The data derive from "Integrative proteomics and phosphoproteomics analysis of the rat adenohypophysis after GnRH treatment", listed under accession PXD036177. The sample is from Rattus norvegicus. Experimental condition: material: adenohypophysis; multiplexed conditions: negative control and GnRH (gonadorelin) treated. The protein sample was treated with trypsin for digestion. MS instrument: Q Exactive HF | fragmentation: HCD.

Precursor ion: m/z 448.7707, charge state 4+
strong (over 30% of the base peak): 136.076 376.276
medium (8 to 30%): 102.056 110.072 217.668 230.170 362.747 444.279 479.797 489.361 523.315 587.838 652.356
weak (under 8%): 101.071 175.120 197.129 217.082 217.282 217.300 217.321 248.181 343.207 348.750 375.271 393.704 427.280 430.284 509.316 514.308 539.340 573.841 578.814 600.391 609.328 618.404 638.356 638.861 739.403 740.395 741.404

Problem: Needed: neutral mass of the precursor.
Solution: Evaluating 4 × (m/z − 1.00728) gives 1791.054 Da.

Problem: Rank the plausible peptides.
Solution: [+229.1629]-K[+229.1629]HYASEEIK[+229.1629], 99%

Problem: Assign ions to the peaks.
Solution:
ion	m/z
immonium E	102.056
immonium H	110.072
immonium Y	136.076
SE internal	217.082
intact tag	230.170
b2++	362.747
y1	376.276
b3++	444.279
b4++	479.797
y2	489.361
b5-H2O++	514.308
b5++	523.315
b6++	587.838
y3-H2O	600.391
y3	618.404
b7++	652.356

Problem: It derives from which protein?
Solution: Spectrin beta chain (Sptbn1, A6JQC5), residues 1981 to 1989 (other genes whose proteins hold it: 1).

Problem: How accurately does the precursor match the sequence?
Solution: Against the calculated m/z of 448.7698, the error is +2.1 ppm.

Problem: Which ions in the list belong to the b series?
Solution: b2, b3, b4, b5, b6 and b7.

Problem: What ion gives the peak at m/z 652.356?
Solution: The signal at m/z 652.356 corresponds to b7++, namely the first 7 residues (KHYASEE), charge 2+.